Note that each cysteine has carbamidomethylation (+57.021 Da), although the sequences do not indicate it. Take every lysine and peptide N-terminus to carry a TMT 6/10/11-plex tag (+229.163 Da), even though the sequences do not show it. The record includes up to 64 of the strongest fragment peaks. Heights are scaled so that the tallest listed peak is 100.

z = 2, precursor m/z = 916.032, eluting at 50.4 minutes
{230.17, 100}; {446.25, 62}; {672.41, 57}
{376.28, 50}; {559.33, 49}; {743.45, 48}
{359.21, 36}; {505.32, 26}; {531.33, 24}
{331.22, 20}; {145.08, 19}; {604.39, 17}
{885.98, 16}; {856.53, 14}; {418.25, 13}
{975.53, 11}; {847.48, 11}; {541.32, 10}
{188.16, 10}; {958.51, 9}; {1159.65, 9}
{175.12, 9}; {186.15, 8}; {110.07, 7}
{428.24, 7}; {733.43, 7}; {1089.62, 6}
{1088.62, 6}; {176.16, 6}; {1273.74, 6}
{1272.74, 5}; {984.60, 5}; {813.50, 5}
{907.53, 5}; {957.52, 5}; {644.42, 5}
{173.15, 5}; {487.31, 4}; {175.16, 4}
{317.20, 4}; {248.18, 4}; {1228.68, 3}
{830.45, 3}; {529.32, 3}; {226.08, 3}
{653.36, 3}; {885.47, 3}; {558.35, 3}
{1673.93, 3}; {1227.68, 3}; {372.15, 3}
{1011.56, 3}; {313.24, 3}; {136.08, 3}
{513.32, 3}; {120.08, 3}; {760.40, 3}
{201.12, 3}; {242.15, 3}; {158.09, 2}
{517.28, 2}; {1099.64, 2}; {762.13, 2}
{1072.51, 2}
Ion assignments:
| m/z | ion |
|---|---|
| 230.17 | tag ion |
| 446.25 | b2 |
| 672.41 | b4 |
| 376.28 | y1 |
| 559.33 | b3 |
| 743.45 | b5 |
| 359.21 | b1 |
| 505.32 | y2 |
| 531.33 | a3 |
| 331.22 | a1 |
| 604.39 | y3 |
| 856.53 | b6 |
| 418.25 | a2 |
| 975.53 | y6 |
| 847.48 | y5 |
| 541.32 | b3-H2O |
| 958.51 | y6-NH3 |
| 1159.65 | y8 |
| 428.24 | b2-H2O |
| 733.43 | y4 |
| 1089.62 | y7 M+1 |
| 1088.62 | y7 |
| 1273.74 | y9 M+1 |
| 1272.74 | y9 |
| 984.60 | b7 |
| 907.53 | parent-NH3 2+ |
| 957.52 | y6-H2O |
| 644.42 | a4 |
| 487.31 | y2-H2O |
| 1228.68 | b9 M+1 |
| 830.45 | y5-NH3 |
| 1227.68 | b9 |
| 372.15 | int QNE |
| 201.12 | int SI |
| 242.15 | int IQ |
Likeliest peptide: Q(+0.98)SILAIQNEVEK
How sure: confident, 99%
Not ruled out: none
Explained intensity: 82% | Backbone bonds with an ion: 11 of 11 | From protein: Alpha-actinin-2 (Actn2, Q9JI91) | Residues: 573-584 | Stretches of unproven order: none

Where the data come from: The sample under study is from Mus musculus. Muscle cryosections lysed in SDS, filter-aided digestion with trypsin, TMT10plex labelling, IPG-IEF pH 3.7-4.9 peptide fractionation; nanoLC C18 with DMSO/formic acid gradient, Q Exactive data-dependent top-5 HCD. Sample conditions: strain: C57BL/6 background; material: tibialis anterior muscle; health: mixed: healthy and Duchenne muscular dystrophy models; time: 16 weeks of age; multiplexed genotypes: wild type, mdx, mdx52 (3 mice each); fraction: IEF fraction 36. Digestion was done with trypsin. Tandem mass spectra were obtained on Q Exactive by means of HCD fragmentation.